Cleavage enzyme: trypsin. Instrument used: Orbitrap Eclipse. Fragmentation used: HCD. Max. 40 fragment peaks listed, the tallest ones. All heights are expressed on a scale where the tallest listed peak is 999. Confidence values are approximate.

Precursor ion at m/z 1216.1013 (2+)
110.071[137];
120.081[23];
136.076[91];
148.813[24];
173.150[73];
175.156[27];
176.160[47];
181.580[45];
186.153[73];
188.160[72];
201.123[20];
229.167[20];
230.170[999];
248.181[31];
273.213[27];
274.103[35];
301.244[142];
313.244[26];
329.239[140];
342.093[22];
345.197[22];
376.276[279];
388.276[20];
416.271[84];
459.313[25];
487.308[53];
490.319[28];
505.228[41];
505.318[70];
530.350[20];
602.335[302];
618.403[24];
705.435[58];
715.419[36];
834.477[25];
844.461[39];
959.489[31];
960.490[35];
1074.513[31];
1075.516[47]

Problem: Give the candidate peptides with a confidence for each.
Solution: [+229.1629]-VSADIEDDC[+57.0215]TYVESLEK[+229.1629]
Estimated probability: 0.99

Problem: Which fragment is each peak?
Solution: 376.276 -> y1; 505.318 -> y2; 618.403 -> y3; 705.435 -> y4; 834.477 -> y5; 329.239 -> b1; 416.271 -> b2; 487.308 -> b3; 602.335 -> b4; 715.419 -> b5; 844.461 -> b6; 959.489 -> b7; 1074.513 -> b8; 301.244 -> a1; 388.276 -> a2; 459.313 -> a3; 201.123 -> internal-SL; 274.103 -> internal-SAD; 136.076 -> imm(Y); 230.170 -> whole tag; 960.490 -> b7 isotope

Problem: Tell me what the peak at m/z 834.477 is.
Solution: The signal at m/z 834.477 is annotated y5: the last 5 residues (ESLEK), charge 1+.

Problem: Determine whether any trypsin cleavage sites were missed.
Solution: None present.

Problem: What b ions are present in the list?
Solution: b1, b2, b3, b4, b5, b6, b7 and b8.